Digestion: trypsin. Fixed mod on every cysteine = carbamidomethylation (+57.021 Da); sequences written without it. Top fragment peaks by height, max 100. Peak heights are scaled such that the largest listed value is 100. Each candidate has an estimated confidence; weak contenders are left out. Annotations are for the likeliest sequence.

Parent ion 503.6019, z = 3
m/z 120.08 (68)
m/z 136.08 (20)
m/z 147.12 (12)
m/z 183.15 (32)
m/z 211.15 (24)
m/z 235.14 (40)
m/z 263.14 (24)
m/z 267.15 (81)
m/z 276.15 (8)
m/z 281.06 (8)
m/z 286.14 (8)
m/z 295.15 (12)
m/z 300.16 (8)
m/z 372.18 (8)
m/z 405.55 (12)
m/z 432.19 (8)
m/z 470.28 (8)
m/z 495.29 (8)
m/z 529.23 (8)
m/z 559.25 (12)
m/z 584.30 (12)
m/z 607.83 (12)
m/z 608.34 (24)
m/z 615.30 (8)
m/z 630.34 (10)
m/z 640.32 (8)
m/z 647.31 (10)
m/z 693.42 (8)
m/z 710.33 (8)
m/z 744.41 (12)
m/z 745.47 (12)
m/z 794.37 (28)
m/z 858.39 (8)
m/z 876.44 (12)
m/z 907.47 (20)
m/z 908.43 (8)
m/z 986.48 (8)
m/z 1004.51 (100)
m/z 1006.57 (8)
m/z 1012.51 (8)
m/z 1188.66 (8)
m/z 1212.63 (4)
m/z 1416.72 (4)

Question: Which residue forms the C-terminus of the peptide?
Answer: Lysine, symbol K.

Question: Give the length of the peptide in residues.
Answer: 12 residues.

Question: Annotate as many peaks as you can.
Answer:
* 120.08 = imm(F)
* 267.15 = a2
* 276.15 = y2
* 295.15 = b2
* 607.83 = y10^2+
* 647.31 = y5
* 794.37 = y6
* 907.47 = y7
* 1004.51 = y8

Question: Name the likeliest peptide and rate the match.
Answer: FFPIPIFHFSEK
P(correct): 99%
Next best: none

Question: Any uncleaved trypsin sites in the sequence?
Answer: Count: 0.

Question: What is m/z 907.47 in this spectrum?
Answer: The annotation at m/z 907.47 is y7, which stands for the last 7 residues (IFHFSEK), charge 1+.

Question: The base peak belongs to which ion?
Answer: m/z: 1004.51 | Ion: y8 | Description: the last 8 residues (PIFHFSEK), charge 1+

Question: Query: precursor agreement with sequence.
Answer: That is an error of -1.7 ppm, since the calculated m/z is 503.6027.